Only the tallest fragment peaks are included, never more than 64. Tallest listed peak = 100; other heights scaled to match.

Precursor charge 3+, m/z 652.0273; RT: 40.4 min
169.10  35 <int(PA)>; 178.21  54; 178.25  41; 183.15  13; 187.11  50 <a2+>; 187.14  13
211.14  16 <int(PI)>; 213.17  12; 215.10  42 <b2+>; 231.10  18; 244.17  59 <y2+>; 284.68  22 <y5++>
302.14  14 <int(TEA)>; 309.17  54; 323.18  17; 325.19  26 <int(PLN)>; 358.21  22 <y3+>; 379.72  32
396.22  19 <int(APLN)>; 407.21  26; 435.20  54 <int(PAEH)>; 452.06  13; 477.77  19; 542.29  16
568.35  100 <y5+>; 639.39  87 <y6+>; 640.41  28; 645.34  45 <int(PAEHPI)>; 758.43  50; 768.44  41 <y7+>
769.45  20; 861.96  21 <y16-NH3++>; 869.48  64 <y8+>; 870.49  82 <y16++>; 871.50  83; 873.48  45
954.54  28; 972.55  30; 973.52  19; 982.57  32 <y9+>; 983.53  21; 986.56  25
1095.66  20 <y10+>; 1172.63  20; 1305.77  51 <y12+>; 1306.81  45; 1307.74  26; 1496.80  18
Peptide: VDPAEHPILLTEAPLNPK (confidence 99%)
PTMs: none | Formula: C89H144N22O27 | Monoisotopic mass: 1953.0571 Da | Error: +1.5 ppm | Share of listed intensity explained: 54% | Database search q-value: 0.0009 | Protein: Uncharacterized protein (I4F81_008167, A0ACC3C7A1)

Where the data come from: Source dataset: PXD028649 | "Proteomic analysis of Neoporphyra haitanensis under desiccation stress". The biological material was derived from Pyropia haitanensis. Recorded for this sample: material: thalli; treatment: hydrated (control). The peptides come from proteins digested with trypsin. MS instrument: Orbitrap Fusion Lumos | fragmentation: HCD.